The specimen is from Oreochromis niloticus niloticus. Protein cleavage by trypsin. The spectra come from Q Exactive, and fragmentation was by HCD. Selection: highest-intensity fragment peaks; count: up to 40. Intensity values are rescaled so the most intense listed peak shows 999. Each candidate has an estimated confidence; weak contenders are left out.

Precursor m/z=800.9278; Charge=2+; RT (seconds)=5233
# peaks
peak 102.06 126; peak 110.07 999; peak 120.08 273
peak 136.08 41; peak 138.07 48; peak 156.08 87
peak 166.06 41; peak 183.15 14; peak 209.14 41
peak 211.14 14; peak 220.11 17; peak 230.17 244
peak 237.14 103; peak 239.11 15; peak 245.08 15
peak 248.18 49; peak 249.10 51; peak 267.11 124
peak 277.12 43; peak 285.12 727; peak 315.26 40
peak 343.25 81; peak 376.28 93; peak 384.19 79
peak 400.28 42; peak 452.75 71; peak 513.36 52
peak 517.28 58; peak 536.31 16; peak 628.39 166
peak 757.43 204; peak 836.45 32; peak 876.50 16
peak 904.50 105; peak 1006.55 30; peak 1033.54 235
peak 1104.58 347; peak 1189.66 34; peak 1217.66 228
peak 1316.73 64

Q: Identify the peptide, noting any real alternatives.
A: (+229.16)-IGIDEFEALVHE
Match confidence: confident, 99%

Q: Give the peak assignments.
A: 102.06 -> imm. E, 110.07 -> imm. H, 120.08 -> imm. F, 209.14 -> int(VH-CO), 230.17 -> whole tag, 237.14 -> int(VH), 245.08 -> int(DE), 267.11 -> y2-H2O, 277.12 -> int(EF), 285.12 -> y2, 315.26 -> a1, 343.25 -> b1, 384.19 -> y3, 400.28 -> b2, 513.36 -> b3, 628.39 -> b4, 757.43 -> b5, 876.50 -> a6, 904.50 -> b6, 1033.54 -> b7, 1104.58 -> b8, 1189.66 -> a9, 1217.66 -> b9, 1316.73 -> b10

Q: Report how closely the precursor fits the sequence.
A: The error is +3.9 ppm, given a calculated m/z of 800.9246.

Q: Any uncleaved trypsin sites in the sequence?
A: No.